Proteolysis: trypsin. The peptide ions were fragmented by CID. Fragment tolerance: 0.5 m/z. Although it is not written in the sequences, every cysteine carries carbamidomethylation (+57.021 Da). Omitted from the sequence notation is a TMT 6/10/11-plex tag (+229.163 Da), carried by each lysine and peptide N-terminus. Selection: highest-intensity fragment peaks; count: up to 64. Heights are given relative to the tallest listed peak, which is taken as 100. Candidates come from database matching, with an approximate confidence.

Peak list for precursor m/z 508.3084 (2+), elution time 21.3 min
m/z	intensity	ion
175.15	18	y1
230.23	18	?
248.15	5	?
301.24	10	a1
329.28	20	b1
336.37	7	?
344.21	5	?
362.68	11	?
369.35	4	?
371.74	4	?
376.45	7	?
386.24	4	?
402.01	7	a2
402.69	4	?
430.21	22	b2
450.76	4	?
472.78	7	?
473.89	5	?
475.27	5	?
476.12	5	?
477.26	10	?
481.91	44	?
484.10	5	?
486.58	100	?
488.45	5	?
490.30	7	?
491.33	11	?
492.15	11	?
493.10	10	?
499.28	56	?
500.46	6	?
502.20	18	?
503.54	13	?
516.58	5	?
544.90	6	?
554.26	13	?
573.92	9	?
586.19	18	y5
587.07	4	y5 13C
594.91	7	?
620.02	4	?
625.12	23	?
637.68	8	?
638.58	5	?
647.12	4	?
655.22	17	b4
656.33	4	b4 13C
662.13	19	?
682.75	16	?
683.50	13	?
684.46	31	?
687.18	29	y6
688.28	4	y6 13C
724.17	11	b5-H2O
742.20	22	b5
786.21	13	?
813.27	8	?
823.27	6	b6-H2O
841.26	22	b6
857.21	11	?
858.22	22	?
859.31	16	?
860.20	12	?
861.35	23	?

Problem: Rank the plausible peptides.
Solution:
- VTPQSVR [strong]

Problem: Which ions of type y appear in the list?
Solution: y1, y5 and y6.